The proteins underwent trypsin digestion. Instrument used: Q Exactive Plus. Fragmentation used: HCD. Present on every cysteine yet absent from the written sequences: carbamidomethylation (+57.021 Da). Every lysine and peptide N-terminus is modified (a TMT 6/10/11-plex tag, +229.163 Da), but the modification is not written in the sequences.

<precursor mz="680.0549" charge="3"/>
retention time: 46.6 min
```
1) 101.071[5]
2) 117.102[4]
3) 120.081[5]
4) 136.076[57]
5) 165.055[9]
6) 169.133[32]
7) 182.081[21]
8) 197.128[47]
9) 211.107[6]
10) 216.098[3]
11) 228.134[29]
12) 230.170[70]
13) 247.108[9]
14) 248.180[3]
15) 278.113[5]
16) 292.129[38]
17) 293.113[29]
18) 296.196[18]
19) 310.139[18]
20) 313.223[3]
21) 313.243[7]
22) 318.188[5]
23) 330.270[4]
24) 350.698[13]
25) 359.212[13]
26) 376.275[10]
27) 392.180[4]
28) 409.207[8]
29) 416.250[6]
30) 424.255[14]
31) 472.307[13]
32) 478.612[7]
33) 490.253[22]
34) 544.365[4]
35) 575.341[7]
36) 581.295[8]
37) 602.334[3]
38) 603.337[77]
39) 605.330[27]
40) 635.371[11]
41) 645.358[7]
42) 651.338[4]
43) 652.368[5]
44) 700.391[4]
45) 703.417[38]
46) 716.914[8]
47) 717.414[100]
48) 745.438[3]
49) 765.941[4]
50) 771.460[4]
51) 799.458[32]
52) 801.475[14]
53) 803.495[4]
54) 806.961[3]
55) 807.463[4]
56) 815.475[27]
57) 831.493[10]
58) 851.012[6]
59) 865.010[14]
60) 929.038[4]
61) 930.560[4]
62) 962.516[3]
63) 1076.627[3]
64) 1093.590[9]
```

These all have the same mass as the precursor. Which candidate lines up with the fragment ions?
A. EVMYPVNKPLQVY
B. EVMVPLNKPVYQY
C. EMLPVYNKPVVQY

Answer: C
Tally of matched b and y ions: 5 for A, 5 for B and 16 for C.

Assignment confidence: very strong
What each peak is:
182.081	y1
310.139	y2
409.207	y3
605.330	y5
1076.627	y7
359.212	b1
490.253	b2
603.337	b3
700.391	b4
799.458	b5
962.516	b6
717.414	b8++
765.941	b9++
815.475	b10++
865.010	b11++
929.038	b12++
292.129	y2-H2O
293.113	y2-NH3
392.180	y3-NH3
806.961	b10-NH3++
575.341	a3
771.460	a5
169.133	int(PV-CO)
197.128	int(PV)
228.134	int(VQ)
278.113	int(YN)
296.196	int(PVV)
424.255	int(PVVQ)
472.307	int(NK)
635.371	int(YNK)
831.493	int(PVYNK)
101.071	immonium Q
136.076	immonium Y
230.170	tag ion
807.463	b10-NH3++ isotope